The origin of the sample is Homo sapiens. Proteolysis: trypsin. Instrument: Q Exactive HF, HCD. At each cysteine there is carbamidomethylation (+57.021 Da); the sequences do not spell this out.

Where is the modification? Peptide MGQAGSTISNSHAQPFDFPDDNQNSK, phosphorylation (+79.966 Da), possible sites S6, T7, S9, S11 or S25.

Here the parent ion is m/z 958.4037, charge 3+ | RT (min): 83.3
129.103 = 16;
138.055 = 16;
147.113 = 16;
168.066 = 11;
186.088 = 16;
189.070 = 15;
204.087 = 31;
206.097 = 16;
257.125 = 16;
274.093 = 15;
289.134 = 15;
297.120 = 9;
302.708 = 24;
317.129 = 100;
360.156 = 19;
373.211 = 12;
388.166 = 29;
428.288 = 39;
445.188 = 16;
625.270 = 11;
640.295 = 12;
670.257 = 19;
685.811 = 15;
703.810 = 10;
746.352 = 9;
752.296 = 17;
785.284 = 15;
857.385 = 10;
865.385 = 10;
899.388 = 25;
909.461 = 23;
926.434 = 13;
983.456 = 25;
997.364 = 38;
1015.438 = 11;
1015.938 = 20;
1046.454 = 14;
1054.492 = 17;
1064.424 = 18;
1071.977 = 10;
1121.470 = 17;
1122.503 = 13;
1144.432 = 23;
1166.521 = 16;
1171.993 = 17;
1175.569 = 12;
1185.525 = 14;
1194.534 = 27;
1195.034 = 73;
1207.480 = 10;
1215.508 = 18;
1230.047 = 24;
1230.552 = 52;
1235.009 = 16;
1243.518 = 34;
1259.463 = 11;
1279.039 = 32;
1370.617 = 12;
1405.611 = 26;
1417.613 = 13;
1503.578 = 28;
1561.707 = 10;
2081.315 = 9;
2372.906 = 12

The modified site is S25, giving MGQAGSTISNSHAQPFDFPDDNQNS[+79.9663]K. Fits S25, not S11: y(8) at 997.364, y(9) at 1144.432 and y(12) at 1503.578. Looking at y(8) at 997.364, y(9) at 1144.432 and y(12) at 1503.578, the match is with S25, not with S9. Checked against y(8) at 997.364, y(9) at 1144.432 and y(12) at 1503.578: S25 fits, no fit for T7.

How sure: 99%
Assignments:
147.113	y(1) +K
670.257	y(5)
785.284	y(6) +D
997.364	y(8) +PD
1144.432	y(9) +F
1259.463	y(10) +D
1503.578	y(12) +PF
752.296	y(12)++
1064.424	y(18)++
1243.518	y(22)++
1279.039	y(23)++ +A
189.070	b(2) +MG
317.129	b(3) +Q
388.166	b(4) +A
445.188	b(5) +G
746.352	b(8) +STI
1370.617	b(14)
685.811	b(14)++
865.385	b(17)++ +PFD
129.103	y(1)-H2O
899.388	y(8)-H3PO4
1046.454	y(9)-H3PO4
1405.611	y(12)-H3PO4
1015.438	y(18)-H3PO4++
1071.977	y(19)-H3PO4++
1122.503	y(20)-H3PO4++
1194.534	y(22)-H3PO4++
1235.009	y(22)-NH3++
1230.047	y(23)-H3PO4++
289.134	a(3)
186.088	internal GQ
257.125	internal GQA
360.156	internal PFD
1015.938	y(18)-H3PO4++ M+1
1195.034	y(22)-H3PO4++ M+1
1230.552	y(23)-H3PO4++ M+1